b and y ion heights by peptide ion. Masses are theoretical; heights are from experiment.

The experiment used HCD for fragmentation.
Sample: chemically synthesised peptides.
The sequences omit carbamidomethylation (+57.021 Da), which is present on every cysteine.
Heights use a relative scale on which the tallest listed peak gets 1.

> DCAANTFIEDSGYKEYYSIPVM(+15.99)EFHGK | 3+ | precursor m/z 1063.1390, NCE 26
  147.113 (0.03) y1
  204.134 (0.05) y2
  276.065 (0.30) b2
  341.193 (0.10) y3
  347.102 (0.47) b3
  418.139 (0.21) b4
  480.734 (0.17) y8²⁺
  532.182 (0.06) b5
  633.230 (0.10) b6
  743.855 (0.03) y12²⁺
  764.340 (0.05) y6
  863.408 (0.04) y7
  872.424 (0.03) y14²⁺
  960.461 (1.00) y8
  1025.983 (0.08) y17²⁺
  1073.545 (0.07) y9
  1083.496 (0.09) y18²⁺
  1148.017 (0.09) y19²⁺
  1160.577 (0.13) y10
  1204.559 (0.08) y20²⁺
  1278.094 (0.10) y21²⁺
  1323.640 (0.11) y11
  1328.617 (0.06) y22²⁺
  1385.639 (0.07) y23²⁺
  1421.157 (0.04) y24²⁺
  1456.676 (0.04) y25²⁺

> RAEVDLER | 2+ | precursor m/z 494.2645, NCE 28
  175.119 (0.51) y1
  228.146 (0.01) b2
  304.162 (0.01) y2
  357.188 (0.10) b3
  417.246 (0.90) y3
  456.257 (0.05) b4
  532.273 (0.03) y4
  571.283 (1.00) b5
  631.341 (0.12) y5
  684.367 (0.19) b6
  760.384 (0.06) y6
  813.410 (0.47) b7
  831.421 (0.22) y7

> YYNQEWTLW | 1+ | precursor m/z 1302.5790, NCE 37
  205.097 (0.29) y1
  318.181 (0.16) y2
  327.134 (1.00) b2
  441.177 (0.47) b3
  569.235 (0.19) b4
  698.278 (0.12) b5
  884.357 (0.03) b6
  985.405 (0.03) b7

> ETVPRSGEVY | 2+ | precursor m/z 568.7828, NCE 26
  182.081 (0.92) y1
  231.098 (0.12) b2
  281.150 (0.17) y2
  330.166 (0.04) b3
  404.203 (0.12) y7²⁺
  428.712 (0.03) b8²⁺
  453.738 (0.06) y8²⁺
  478.246 (0.09) b9²⁺
  583.320 (0.01) b5
  710.347 (0.03) y6
  727.373 (0.02) b7
  807.400 (1.00) y7
  856.416 (0.34) b8
  906.468 (0.18) y8
  955.484 (0.47) b9
  1007.516 (0.01) y9